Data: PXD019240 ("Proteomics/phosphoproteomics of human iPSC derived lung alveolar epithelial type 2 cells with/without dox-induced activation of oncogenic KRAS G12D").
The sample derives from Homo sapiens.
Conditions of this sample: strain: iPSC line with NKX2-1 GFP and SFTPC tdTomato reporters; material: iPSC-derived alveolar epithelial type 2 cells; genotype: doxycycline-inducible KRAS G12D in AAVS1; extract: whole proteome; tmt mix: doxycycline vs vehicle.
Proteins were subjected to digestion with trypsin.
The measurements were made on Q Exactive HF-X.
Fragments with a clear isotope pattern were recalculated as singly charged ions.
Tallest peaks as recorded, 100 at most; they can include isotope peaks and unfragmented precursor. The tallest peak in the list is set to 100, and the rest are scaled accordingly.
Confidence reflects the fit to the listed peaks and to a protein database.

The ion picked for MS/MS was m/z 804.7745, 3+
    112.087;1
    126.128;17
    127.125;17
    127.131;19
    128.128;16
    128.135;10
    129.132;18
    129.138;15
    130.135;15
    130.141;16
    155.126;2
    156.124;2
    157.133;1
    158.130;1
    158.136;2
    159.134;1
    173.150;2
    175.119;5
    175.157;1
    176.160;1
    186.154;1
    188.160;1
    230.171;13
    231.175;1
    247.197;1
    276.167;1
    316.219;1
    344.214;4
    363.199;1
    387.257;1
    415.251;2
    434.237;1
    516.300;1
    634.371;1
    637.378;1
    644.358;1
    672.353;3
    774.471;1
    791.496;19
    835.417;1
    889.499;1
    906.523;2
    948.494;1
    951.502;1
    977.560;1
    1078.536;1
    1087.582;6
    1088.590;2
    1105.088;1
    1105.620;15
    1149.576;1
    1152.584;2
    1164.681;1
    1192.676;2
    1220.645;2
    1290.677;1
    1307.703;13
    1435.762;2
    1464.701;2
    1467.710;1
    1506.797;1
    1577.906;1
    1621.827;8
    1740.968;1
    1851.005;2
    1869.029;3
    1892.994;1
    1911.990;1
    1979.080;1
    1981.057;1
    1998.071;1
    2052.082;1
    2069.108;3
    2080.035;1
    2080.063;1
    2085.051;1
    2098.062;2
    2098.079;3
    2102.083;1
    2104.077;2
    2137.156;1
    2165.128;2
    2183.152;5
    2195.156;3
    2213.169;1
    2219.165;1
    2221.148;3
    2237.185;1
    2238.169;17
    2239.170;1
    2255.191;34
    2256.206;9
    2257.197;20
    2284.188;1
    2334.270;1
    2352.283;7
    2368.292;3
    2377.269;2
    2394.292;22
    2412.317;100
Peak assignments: Imm-R-NH3 = 112.087; reporter ion = 126.128; reporter ion = 127.125; reporter ion = 127.131; reporter ion = 128.128; reporter ion = 128.135; reporter ion = 129.132; reporter ion = 129.138; reporter ion = 130.135; reporter ion = 130.141; y1 = 175.119; intact tag = 230.171; intact tag 13C = 231.175; y2 = 276.167; a1 = 316.219; b1 = 344.214; y3 = 363.199; a2 = 387.257; b2 = 415.251; y4 = 434.237; a3 = 516.300; a4 = 644.358; b4 = 672.353; y5-NH3 = 774.471; y5 = 791.496; b5 = 835.417; y6-NH3 = 889.499; y6 = 906.523; y7 = 977.560; y8 = 1105.620; a6 = 1164.681; b6 = 1192.676; y9 = 1220.645; b7-NH3 = 1290.677; b7 = 1307.703; b8 = 1435.762; b9 = 1506.797; y10 = 1577.906; b10 = 1621.827; y11 = 1740.968; y12-H2O = 1851.005; y12 = 1869.029; b11 = 1979.080; y13-NH3 = 1981.057; y13 = 1998.071; y14-NH3 = 2052.082; y14 = 2069.108; b13 = 2137.156; precursor = 2412.317
Peptide call: (tmt)-NAEQYK(tmt)DQADK(tmt)ASTR - high, 99%
Elemental formula: C94[13C]12H173N26[15N]3O34
Error: +0.1 ppm
Explained intensity: 67%
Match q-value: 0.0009
Organism: Homo sapiens
Residues the ladder does not order: none